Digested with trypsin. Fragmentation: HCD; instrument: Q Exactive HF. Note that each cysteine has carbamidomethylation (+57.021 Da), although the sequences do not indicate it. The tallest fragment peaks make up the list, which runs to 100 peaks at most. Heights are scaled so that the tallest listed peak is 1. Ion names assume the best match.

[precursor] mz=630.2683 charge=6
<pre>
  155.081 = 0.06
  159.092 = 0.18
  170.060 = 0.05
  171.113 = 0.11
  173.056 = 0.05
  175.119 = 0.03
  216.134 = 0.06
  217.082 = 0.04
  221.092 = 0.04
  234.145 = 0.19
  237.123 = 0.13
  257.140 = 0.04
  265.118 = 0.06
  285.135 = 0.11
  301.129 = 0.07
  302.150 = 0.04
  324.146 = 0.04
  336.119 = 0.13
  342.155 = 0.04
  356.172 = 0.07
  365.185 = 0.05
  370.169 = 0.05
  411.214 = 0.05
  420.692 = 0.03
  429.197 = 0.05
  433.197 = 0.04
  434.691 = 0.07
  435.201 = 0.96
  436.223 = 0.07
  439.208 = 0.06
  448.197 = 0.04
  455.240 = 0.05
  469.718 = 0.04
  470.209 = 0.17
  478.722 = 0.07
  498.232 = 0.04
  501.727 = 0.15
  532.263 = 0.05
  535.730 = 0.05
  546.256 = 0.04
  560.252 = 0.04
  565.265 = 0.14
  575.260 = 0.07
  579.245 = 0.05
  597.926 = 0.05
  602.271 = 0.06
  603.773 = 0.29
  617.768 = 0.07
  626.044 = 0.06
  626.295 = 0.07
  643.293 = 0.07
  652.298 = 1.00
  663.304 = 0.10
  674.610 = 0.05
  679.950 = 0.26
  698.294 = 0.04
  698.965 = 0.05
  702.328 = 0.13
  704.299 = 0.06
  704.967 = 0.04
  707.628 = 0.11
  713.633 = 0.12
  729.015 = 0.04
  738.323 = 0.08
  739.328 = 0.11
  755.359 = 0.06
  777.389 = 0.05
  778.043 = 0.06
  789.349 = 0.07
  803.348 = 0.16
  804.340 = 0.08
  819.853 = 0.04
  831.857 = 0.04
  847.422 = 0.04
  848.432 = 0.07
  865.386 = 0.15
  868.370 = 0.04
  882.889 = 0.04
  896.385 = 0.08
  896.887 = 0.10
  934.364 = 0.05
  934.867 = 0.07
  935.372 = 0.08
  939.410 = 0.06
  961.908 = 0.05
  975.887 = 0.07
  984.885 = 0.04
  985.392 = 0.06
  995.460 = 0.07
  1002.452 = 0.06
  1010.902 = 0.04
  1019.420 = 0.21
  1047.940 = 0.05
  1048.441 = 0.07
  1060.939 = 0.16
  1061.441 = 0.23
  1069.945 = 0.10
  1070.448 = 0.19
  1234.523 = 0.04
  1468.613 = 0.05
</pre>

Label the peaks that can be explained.
234.145 y_2+, 365.185 y_3+, 436.223 y_4+, 565.265 y_5+, 702.328 y_6+, 865.386 y_7+, 433.197 y_7++, 1002.452 y_8+, 501.727 y_8++, 575.260 y_9++, 603.773 y_10++, 652.298 y_11++, 435.201 y_11+++, 738.323 y_13++, 819.853 y_14++, 171.113 b_2+, 455.240 b_4+, 755.359 b_6+, 478.722 b_8++, 560.252 b_9++, 1234.523 b_10+, 617.768 b_10++, 803.348 b_13++, 896.385 b_14++, 597.926 b_14+++, 961.908 b_15++, 1019.420 b_16++, 679.950 b_16+++, 1069.945 b_17++, 713.633 b_17+++, 216.134 y_2-H2O+, 643.293 y_11-H2O++, 939.410 b_8-NH3+, 469.718 b_8-H2O++, 470.209 b_8-NH3++, 1010.902 b_16-NH3++, 1060.939 b_17-H2O++, 1061.441 b_17-NH3++, 155.081 internal PG, 173.056 internal GD, 217.082 internal DT, 221.092 internal YG, 237.123 internal TY-CO, 257.140 internal FH-CO, 265.118 internal TY, 285.135 internal FH, 301.129 internal HY, 302.150 internal PGF, 324.146 internal HW, 336.119 internal YGD, 342.155 internal GFH, 439.208 internal PGFH, 448.197 internal FHY, 602.271 internal PGFHY, 739.328 internal PGFHYH, 159.092 immonium W, 896.887 b_14++ isotope, 1070.448 b_17++ isotope

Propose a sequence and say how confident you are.
AVFHYHSNYDSFHWMDTYGDPGFHYHEAMSK (high, 99%)